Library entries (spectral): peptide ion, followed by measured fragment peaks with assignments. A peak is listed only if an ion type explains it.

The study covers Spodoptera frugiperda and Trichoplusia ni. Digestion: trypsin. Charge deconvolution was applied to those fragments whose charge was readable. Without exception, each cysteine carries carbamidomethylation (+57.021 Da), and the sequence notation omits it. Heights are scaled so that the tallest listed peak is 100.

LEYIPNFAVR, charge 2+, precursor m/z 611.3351
136.076 10 imm(Y)
175.119 3 y1
212.103 2 internal-PN
215.139 14 a2
243.134 34 b2
265.118 1 internal-EY-CO
293.114 1 internal-EY
359.172 1 internal-PNF
406.198 18 b3
430.209 2 internal-PNFA
529.278 1 internal-PNFAV
606.337 2 y5
686.365 4 y6-NH3
703.389 100 y6
816.475 12 y7
979.537 38 y8
1108.577 6 y9
Conf.: very strong

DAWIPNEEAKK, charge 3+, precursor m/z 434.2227
129.102 10 y1-H2O
130.086 6 y1-NH3
147.113 10 y1
159.076 35 a2
159.092 29 imm(W)
169.061 1 b2-H2O
187.071 10 b2
200.142 5 internal-AK
212.103 5 internal-PN
230.129 1 internal-AW-CO
244.092 2 internal-NE
258.122 4 internal-AW
341.144 2 internal-PNE
346.246 3 y3
399.215 2 y7-H2O(2+)
399.703 3 y7-NH3(2+)
464.765 2 y8(2+)
470.189 5 internal-PNEE
475.288 2 y4
541.227 5 internal-PNEEA
604.333 2 y5
669.323 2 internal-PNEEAK
718.373 16 y6
798.392 2 y7-NH3
815.427 100 y7
Conf.: very strong